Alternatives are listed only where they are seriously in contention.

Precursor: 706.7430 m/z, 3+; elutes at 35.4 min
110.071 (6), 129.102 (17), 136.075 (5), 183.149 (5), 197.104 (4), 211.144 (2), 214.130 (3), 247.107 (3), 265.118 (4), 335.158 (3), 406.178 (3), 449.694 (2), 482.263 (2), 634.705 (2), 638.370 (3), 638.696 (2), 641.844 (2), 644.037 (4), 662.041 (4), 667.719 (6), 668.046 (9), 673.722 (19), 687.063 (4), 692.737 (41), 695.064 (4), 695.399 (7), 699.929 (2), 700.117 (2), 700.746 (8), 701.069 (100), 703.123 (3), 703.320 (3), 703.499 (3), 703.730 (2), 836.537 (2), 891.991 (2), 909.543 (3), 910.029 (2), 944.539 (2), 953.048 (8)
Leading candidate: GRSAHQVARYRPRAPIIAV, tentative, 60%; or something else, tentative, 40%
Peak assignments: y8 836.537, y16²⁺ 909.543, y17²⁺ 953.048, b2 214.130, b9²⁺ 482.263, b11²⁺ 641.844, y17-NH3²⁺ 944.539, b2-NH3 197.104, precursor-H2O³⁺ 700.746, precursor-NH3³⁺ 701.069, internal-PI-CO 183.149, internal-PI 211.144, immonium H 110.071, immonium Y 136.075

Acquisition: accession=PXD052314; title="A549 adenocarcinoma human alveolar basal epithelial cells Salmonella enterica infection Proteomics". The study covers Escherichia coli and Homo sapiens. The peptides were not produced by a protease digestion step. Instrument: Orbitrap Exploris 480; fragmentation: HCD.